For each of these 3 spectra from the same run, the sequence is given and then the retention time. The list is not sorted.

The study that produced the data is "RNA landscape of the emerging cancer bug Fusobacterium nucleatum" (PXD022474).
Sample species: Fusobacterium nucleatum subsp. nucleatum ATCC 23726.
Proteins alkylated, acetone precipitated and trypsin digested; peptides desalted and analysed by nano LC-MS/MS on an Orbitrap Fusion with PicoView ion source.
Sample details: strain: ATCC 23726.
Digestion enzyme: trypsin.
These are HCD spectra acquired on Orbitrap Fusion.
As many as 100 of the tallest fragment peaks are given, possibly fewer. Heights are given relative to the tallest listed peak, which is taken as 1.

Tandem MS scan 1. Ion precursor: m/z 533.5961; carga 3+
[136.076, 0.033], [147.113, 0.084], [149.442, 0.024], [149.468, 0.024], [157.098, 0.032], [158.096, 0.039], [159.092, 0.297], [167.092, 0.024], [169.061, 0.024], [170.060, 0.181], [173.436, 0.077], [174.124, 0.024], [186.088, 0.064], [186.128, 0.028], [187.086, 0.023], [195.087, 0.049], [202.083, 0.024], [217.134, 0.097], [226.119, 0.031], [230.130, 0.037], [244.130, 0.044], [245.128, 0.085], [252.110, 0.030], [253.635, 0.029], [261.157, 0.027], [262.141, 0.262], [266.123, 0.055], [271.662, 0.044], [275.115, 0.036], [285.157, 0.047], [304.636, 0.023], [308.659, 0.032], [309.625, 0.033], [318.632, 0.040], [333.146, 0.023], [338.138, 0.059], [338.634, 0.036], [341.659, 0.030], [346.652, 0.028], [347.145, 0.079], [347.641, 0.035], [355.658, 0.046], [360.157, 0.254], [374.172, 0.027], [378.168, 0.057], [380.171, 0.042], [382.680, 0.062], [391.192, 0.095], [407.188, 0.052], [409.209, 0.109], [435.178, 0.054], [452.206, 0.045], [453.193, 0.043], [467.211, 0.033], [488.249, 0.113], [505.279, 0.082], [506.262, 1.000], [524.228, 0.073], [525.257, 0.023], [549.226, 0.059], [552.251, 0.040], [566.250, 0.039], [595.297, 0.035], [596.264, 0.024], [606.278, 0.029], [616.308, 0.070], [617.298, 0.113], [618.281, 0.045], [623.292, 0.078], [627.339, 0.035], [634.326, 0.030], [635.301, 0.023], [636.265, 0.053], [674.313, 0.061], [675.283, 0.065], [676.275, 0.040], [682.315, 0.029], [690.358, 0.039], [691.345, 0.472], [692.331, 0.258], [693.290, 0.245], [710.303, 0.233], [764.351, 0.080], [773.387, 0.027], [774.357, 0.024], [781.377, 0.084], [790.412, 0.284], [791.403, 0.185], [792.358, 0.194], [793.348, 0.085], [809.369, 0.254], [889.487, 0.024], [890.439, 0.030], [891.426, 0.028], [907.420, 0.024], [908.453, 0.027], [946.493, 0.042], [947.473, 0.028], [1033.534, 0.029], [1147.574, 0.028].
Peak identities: 147.113: y1, 262.141: y2, 409.209: y3, 506.262: y4, 253.635: y4++, 634.326: y5, 691.345: y6, 790.412: y7, 889.487: y8, 946.493: y9, 1033.534: y10, 1147.574: y11, 452.206: b4, 566.250: b5, 710.303: b7, 355.658: b7++, 809.369: b8, 908.453: b9, 244.130: y2-H2O, 488.249: y4-H2O, 617.298: y5-NH3, 674.313: y6-NH3, 773.387: y7-NH3, 549.226: b5-NH3, 275.115: b5-NH3++, 318.632: b6-NH3++, 346.652: b7-H2O++, 347.145: b7-NH3++, 890.439: b9-H2O, 891.426: b9-NH3, 230.130: a2, 781.377: a8, 157.098: GV internal, 167.092: GH-CO internal, 186.088: GQ internal, 195.087: GH internal, 202.083: NS internal, 217.134: PF-CO internal, 226.119: QP internal, 245.128: PF internal, 252.110: HN internal, 285.157: VGQ internal, 360.157: PFN[+0.9840] internal, 380.171: AGHN internal, 159.092: imm. W
Best hit: WAGHNSGVVGQPFN[+0.9840]K, probability 98%
tR = 23.6 min

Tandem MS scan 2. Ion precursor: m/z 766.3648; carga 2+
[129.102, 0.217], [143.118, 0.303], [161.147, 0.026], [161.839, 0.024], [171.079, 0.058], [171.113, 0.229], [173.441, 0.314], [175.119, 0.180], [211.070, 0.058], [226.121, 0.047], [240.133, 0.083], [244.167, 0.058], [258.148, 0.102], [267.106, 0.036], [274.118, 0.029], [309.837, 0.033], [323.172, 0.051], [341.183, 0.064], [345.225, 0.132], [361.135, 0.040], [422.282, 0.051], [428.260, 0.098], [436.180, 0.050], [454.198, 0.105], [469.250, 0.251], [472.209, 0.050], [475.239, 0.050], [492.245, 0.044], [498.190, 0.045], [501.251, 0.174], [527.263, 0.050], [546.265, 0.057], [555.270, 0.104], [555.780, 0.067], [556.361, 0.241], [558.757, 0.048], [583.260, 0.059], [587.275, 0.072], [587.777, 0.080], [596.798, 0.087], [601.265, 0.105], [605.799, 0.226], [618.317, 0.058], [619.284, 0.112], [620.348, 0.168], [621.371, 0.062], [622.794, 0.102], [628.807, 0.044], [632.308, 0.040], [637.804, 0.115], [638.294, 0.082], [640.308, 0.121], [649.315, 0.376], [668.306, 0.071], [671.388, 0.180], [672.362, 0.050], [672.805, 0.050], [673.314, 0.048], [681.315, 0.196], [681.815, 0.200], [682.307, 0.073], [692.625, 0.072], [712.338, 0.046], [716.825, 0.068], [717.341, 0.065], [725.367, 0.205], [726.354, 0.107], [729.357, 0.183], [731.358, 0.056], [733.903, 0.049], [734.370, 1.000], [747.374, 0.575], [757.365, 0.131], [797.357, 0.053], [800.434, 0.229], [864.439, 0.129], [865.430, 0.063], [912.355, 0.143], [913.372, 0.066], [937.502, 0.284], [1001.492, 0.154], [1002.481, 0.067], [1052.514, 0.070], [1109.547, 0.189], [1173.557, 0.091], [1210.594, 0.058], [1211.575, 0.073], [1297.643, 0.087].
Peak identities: 175.119: y1, 345.225: y3, 620.348: y5, 864.439: y7, 1001.492: y8, 501.251: y8++, 558.757: y9++, 1173.557: y10, 587.275: y10++, 637.804: y11++, 681.315: y12++, 171.113: b2, 258.148: b3, 668.306: b7, 797.357: b8, 912.355: b9, 475.239: y4-NH3, 556.361: y5-CH4SO, 671.388: y6-CH4SO, 800.434: y7-CH4SO, 469.250: y8-CH4SO++, 492.245: y8-H2O++, 1052.514: y9-CH4SO, 1109.547: y10-CH4SO, 1210.594: y11-CH4SO, 605.799: y11-CH4SO++, 649.315: y12-CH4SO++, 672.805: y12-NH3++, 729.357: y13-NH3++, 240.133: b3-H2O, 341.183: b4-H2O, 143.118: a2, 640.308: a7, 734.370: precursor-CH4SO++, 757.365: precursor-H2O++, 587.777: y10++ isotope, 681.815: y12++ isotope
Best hit: GLSTGN[+0.9840]HEDKM[+15.9949]GIR, probability 98%
tR = 16.7 min

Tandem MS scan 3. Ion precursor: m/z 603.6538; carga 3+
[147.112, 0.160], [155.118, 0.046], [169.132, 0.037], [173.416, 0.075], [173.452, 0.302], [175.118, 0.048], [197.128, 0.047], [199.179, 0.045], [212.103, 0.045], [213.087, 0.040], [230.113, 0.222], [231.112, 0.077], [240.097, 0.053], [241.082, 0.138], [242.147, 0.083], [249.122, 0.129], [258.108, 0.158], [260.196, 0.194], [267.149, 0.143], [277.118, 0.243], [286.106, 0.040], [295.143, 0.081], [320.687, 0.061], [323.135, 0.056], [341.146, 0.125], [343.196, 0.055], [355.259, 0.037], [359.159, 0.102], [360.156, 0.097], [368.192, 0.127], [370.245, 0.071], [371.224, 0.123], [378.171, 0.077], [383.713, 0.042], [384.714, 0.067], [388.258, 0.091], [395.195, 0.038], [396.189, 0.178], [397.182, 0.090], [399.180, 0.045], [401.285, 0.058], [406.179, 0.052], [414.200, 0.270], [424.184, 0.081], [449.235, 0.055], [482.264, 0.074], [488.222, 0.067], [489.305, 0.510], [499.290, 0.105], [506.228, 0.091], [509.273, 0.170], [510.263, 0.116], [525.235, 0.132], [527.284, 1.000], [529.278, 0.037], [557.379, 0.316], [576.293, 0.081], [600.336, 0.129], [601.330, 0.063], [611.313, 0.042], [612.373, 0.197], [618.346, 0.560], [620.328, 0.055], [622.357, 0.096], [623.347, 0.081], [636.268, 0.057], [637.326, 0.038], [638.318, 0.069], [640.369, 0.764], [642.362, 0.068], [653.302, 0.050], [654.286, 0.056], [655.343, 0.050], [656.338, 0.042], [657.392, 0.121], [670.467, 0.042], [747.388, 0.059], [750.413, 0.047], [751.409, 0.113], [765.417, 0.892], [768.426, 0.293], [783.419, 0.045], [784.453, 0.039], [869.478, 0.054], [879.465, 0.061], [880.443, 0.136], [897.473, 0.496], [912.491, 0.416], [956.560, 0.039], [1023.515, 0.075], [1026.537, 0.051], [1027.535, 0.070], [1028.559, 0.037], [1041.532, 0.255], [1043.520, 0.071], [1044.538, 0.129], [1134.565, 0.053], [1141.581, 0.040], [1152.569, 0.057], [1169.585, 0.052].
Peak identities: 147.112: y1, 260.196: y2, 388.258: y3, 489.305: y4, 618.346: y5, 765.417: y6, 912.491: y7, 1041.532: y8, 1169.585: y9, 155.118: b1, 242.147: b2, 414.200: b4, 527.284: b5, 640.369: b6, 320.687: b6++, 768.426: b7, 384.714: b7++, 897.473: b8, 449.235: b8++, 1044.538: b9, 370.245: y3-H2O, 371.224: y3-NH3, 600.336: y5-H2O, 601.330: y5-NH3, 1023.515: y8-H2O, 1152.569: y9-NH3, 576.293: y9-H2O++, 747.388: y12-NH3++, 396.189: b4-H2O, 509.273: b5-H2O, 510.263: b5-NH3, 622.357: b6-H2O, 623.347: b6-NH3, 750.413: b7-H2O, 751.409: b7-NH3, 879.465: b8-H2O, 880.443: b8-NH3, 1026.537: b9-H2O, 499.290: a5, 612.373: a6, 869.478: a8, 212.103: TQ-H2O internal, 230.113: TQ internal, 240.097: QE-H2O internal, 249.122: EF-CO internal, 258.108: QE internal, 267.149: FF-CO internal, 277.118: EF internal, 295.143: FF internal, 341.146: ETQ-H2O internal, 343.196: TQI internal, 359.159: ETQ internal, 406.179: EFF-H2O internal, 424.184: EFF internal, 506.228: FETQ internal, 525.235: FFET internal
Best hit: [+26.0157]-KSGDLLQEFFETQIK, probability 90%
tR = 36.9 min